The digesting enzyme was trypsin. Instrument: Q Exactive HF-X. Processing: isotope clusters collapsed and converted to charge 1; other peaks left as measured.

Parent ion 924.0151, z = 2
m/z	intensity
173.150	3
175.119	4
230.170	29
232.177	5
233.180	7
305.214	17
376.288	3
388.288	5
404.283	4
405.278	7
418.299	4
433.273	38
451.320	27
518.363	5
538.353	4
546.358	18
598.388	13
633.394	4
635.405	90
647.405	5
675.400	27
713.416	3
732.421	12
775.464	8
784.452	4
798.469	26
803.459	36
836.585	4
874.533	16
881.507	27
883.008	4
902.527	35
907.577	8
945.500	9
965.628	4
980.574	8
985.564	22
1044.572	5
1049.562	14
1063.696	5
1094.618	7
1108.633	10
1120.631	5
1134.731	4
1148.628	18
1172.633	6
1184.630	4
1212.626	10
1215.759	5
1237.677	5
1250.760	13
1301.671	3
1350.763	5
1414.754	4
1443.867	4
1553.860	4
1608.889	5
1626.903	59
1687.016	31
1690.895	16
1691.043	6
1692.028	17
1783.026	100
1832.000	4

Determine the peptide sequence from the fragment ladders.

Given a precursor m/z of 924.0151 and a charge of 2+, the neutral mass equals 1846.016 Da.

For the y series, read from the C-terminus and start from water plus a proton (19.018):
y1 451.320: +432.302 = K(+304.21)
y2 538.353: +87.033 = S
y3 635.405: +97.052 = P
y4 798.469: +163.064 = Y
y5 945.500: +147.031 = M(+15.99)
y6 1044.572: +99.072 = V
y ion 1172.633: +128.061 = a gap (could be Q, or A + G, in either order)
y ion 1301.671: +129.038 = E
y ion 1414.754: +113.083 = L/I
The whole peptide (MH+) lies 432.27 above the last y ion, matching Q with the terminal +304.21

b ions, from the N-terminus, starting at a proton (1.007):
b1 433.273: +432.266 = Q with the terminal +304.21
b2 546.358: +113.085 = L/I
b3 675.400: +129.042 = E
b4 732.421: +57.021 = G
b5 803.459: +71.038 = A
b6 902.527: +99.068 = V
b7 1049.562: +147.035 = M(+15.99)
b8 1212.626: +163.064 = Y
From the final b ion to the whole peptide (MH+ minus water): 616.39 = residues left unassigned

The peptide (+304.21)-QLEGAVM(+15.99)YPSK(+304.21) is the match, with a theoretical mass of 1846.016 Da. Note that the steps do not separate L from I.

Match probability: 0.99
Annotation: 451.32 -> y1 | 538.35 -> y2 | 635.41 -> y3 | 798.47 -> y4 | 945.50 -> y5 | 1044.57 -> y6 | 1172.63 -> y8 | 1301.67 -> y9 | 1414.75 -> y10 | 433.27 -> b1 | 546.36 -> b2 | 675.40 -> b3 | 732.42 -> b4 | 803.46 -> b5 | 902.53 -> b6 | 1049.56 -> b7 | 1212.63 -> b8 | 881.51 -> y5-CH4SO | 980.57 -> y6-CH4SO | 1108.63 -> y8-CH4SO | 1237.68 -> y9-CH4SO | 1350.76 -> y10-CH4SO | 985.56 -> b7-CH4SO | 1148.63 -> b8-CH4SO | 405.28 -> a1 | 518.36 -> a2 | 647.41 -> a3 | 775.46 -> a5 | 874.53 -> a6 | 1184.63 -> a8 | 305.21 -> intact tag